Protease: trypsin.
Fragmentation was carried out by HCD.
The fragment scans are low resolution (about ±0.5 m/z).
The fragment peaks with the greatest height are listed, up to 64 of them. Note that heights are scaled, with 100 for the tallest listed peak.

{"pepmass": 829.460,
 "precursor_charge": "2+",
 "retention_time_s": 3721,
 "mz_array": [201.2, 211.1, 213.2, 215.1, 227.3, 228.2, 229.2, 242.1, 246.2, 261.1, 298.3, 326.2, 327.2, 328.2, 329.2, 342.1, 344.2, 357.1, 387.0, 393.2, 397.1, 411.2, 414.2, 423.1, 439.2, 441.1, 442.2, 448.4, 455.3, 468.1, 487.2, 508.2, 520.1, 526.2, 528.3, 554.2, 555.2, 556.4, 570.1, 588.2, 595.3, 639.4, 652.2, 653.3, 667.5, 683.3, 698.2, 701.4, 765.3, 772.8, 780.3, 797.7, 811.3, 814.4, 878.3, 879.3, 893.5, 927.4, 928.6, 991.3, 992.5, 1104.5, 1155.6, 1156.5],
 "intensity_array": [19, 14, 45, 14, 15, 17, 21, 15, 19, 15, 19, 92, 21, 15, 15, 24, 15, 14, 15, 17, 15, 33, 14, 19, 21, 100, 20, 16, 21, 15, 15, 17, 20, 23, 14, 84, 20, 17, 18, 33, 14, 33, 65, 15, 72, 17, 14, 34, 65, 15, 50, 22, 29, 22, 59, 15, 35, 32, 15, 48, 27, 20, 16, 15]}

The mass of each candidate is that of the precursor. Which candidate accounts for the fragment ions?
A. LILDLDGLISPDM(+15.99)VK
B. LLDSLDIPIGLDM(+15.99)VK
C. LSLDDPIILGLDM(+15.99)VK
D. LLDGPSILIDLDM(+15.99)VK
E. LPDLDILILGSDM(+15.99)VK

Candidate E, LPDLDILILGSDM(+15.99)VK. b and y ion matches: 7 for A, 6 for B, 5 for C, 6 for D and 17 for E.

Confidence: 0.99
Assigned peaks: 246.2 (y2); 393.2 (y3); 508.2 (y4); 595.3 (y5); 652.2 (y6); 765.3 (y7); 878.3 (y8); 991.3 (y9); 1104.5 (y10); 211.1 (b2); 326.2 (b3); 439.2 (b4); 554.2 (b5); 780.3 (b7); 893.5 (b8); 228.2 (y2-H2O); 411.2 (a4); 526.2 (a5); 555.2 (b5 M+1); 653.3 (y6 M+1); 879.3 (y8 M+1); 992.5 (y9 M+1)